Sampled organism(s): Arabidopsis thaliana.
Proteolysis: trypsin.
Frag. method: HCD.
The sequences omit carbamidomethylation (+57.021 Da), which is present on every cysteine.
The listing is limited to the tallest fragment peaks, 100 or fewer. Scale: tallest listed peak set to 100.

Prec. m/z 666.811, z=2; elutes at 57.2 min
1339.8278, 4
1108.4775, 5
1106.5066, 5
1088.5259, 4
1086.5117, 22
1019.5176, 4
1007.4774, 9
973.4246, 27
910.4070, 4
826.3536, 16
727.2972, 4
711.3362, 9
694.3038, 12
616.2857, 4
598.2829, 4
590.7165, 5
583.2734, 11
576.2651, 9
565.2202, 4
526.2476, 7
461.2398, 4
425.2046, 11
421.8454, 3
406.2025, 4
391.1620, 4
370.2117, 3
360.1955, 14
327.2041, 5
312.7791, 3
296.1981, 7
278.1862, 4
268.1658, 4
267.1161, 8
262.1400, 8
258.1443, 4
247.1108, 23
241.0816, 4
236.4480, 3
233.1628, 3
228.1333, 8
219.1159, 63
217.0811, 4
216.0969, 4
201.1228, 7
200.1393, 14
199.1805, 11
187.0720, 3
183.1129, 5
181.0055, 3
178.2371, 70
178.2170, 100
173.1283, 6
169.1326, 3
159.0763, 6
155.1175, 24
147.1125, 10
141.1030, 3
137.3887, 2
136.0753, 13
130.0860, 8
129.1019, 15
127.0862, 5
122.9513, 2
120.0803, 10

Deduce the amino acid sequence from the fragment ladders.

Neutral precursor mass: 1331.607 Da, from m/z 666.811 at charge 2+.

From the C-terminus, the y series, with water plus one proton (19.018) as its origin:
y1 147.1125: +128.0947 = K
y2 262.1400: +115.0275 = D
y3 425.2046: +163.0646 = Y
y4 526.2476: +101.0430 = T
y5 583.2734: +57.0258 = G
y6 711.3362: +128.0628 = Q
y7 826.3536: +115.0174 = D
y8 973.4246: +147.0710 = F
y9 1086.5117: +113.0871 = L/I
Between the last y ion and the whole peptide (MH+): 246.10 = possibly M(+15.99) + V

From a start of one proton (1.007), the b ions read from the N-terminal end:
b2 247.1108: +246.1035 = possibly M(+15.99) + V
b3 360.1955: +113.0847 = L/I

From these steps alone: [246.1035]LFDQGTYDK. Read L as L or I.

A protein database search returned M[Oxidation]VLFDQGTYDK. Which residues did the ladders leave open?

- M[Oxidation]V: calculated 246.104, observed 246.1035
Its calculated mass is 1331.607 Da, and the precursor gives 1331.607.

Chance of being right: 99%
Annotation:
m/z 147.1125: y1
m/z 262.1400: y2
m/z 425.2046: y3
m/z 526.2476: y4
m/z 583.2734: y5
m/z 711.3362: y6
m/z 826.3536: y7
m/z 973.4246: y8
m/z 1086.5117: y9
m/z 247.1108: b2
m/z 360.1955: b3
m/z 129.1019: y1-H2O
m/z 130.0860: y1-NH3
m/z 694.3038: y6-NH3
m/z 183.1129: b2-CH4SO
m/z 296.1981: b3-CH4SO
m/z 1007.4774: b9-CH4SO
m/z 219.1159: a2
m/z 391.1620: internal FDQ
m/z 120.0803: F immonium
m/z 136.0753: Y immonium